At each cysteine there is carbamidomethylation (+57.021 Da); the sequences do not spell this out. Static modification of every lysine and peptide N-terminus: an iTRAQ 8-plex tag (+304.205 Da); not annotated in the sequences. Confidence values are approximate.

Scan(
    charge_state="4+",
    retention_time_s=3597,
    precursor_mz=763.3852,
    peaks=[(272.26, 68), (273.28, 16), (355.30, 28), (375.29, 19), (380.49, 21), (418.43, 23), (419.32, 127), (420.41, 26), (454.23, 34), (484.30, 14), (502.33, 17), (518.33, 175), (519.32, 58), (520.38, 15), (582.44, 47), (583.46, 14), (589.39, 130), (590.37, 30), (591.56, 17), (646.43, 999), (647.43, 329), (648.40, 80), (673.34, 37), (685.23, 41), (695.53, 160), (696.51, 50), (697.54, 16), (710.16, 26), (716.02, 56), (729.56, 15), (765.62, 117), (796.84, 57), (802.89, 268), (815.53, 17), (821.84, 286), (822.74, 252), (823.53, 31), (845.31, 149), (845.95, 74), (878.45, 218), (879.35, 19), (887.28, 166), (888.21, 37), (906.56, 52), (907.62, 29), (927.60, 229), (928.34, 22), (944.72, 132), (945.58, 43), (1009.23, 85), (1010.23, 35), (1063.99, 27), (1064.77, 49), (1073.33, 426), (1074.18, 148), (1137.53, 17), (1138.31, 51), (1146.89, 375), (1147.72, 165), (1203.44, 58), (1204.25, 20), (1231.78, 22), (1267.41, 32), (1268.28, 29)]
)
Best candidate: LLESLQENHFQEDEQFLGAVM[+15.9949]PR, very high
Modifications: oxidation on M21 | Molecular formula: C127[13C]7H208N35[15N]O43S | Theoretical neutral mass: 3049.5122 Da | Intensity explained: 54% | Source protein: Selenide, water dikinase 1 (Sephs1, A6JLZ9) | Protein positions: 41-63 | Neutral mass: 3049.512 Da | Order taken from the database: L2-N8, H9-E12, P22-R23
Identified fragments: y2 (272.26); y3 (419.32); y4 (518.33); y5 (589.39); y6 (646.43); y8 (906.56); y10^2 (582.44); b1 (418.43); b8 (1231.78); b12^2 (887.28); b13^2 (944.72); b14^2 (1009.23); b15^2 (1073.33); b16^2 (1146.89); b19^2 (1267.41); y12-H2O^2 (695.53); y3+i (420.41); y4+i (519.32); y5+i (590.37); y6+i (647.43); y8+i (907.62)

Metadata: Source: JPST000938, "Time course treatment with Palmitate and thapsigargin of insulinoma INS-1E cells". The sample was obtained from Rattus rattus. Recorded for this sample: material: INS-1E insulinoma cells; strain: INS-1E. The peptides come from proteins digested with trypsin. Mass spectrometer: LTQ Orbitrap Velos. Fragmentation method: CID. Low-resolution MS/MS; allow 0.5 m/z on fragment masses.